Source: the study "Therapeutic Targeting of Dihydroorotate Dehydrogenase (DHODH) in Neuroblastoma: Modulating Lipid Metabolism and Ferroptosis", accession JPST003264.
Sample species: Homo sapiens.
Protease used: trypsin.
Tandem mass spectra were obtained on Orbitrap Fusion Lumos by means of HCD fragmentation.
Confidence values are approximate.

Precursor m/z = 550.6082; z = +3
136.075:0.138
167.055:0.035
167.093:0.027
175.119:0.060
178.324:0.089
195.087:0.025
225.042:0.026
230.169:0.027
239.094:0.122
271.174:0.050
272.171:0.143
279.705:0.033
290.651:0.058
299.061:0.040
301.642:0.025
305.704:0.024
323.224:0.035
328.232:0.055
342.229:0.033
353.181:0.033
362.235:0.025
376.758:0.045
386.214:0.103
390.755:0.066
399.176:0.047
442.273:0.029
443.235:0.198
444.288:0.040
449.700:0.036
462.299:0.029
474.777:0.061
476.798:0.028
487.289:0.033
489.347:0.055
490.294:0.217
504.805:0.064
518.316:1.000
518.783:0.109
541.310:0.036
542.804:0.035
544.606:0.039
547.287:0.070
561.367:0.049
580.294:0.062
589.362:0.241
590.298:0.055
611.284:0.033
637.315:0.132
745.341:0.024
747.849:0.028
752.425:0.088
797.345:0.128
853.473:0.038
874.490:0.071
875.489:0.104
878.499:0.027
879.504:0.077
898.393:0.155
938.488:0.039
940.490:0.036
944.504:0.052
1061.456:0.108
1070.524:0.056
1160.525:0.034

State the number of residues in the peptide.
The peptide is 13 residues long.

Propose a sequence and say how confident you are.
[TMTpro]-GQVYTC[Carbamidomethyl]GHGPGGR, near certain, 99%

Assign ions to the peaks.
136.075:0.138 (imm Y)
167.055:0.035 (?)
167.093:0.027 (int(GH-CO))
175.119:0.060 (y1)
178.324:0.089 (?)
195.087:0.025 (int(GH))
225.042:0.026 (?)
230.169:0.027 (?)
239.094:0.122 (?)
271.174:0.050 (?)
272.171:0.143 (?)
279.705:0.033 (?)
290.651:0.058 (y6^2)
299.061:0.040 (?)
301.642:0.025 (?)
305.704:0.024 (?)
323.224:0.035 (?)
328.232:0.055 (?)
342.229:0.033 (?)
353.181:0.033 (?)
362.235:0.025 (b1)
376.758:0.045 (?)
386.214:0.103 (y4)
390.755:0.066 (?)
399.176:0.047 (y8^2)
442.273:0.029 (?)
443.235:0.198 (y5)
444.288:0.040 (?)
449.700:0.036 (y9^2)
462.299:0.029 (a2)
474.777:0.061 (?)
476.798:0.028 (?)
487.289:0.033 (?)
489.347:0.055 (?)
490.294:0.217 (b2)
504.805:0.064 (?)
518.316:1.000 (?)
518.783:0.109 (?)
541.310:0.036 (?)
542.804:0.035 (?)
544.606:0.039 (prec-H2O^3)
547.287:0.070 (?)
561.367:0.049 (a3)
580.294:0.062 (y6)
589.362:0.241 (b3)
590.298:0.055 (?)
611.284:0.033 (?)
637.315:0.132 (y7)
745.341:0.024 (?)
747.849:0.028 (?)
752.425:0.088 (b4)
797.345:0.128 (y8)
853.473:0.038 (b5)
874.490:0.071 (?)
875.489:0.104 (?)
878.499:0.027 (?)
879.504:0.077 (?)
898.393:0.155 (y9)
938.488:0.039 (?)
940.490:0.036 (?)
944.504:0.052 (?)
1061.456:0.108 (y10)
1070.524:0.056 (b7)
1160.525:0.034 (y11)

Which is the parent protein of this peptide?
Inhibitor of Bruton tyrosine kinase (IBTK, Q9P2D0), residues 196 to 208.

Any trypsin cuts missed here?
There are none.

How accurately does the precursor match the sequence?
Calc. m/z 550.6094, error -2.2 ppm.

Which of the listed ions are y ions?
y1, y4, y5, y6, y7, y8, y9, y10 and y11.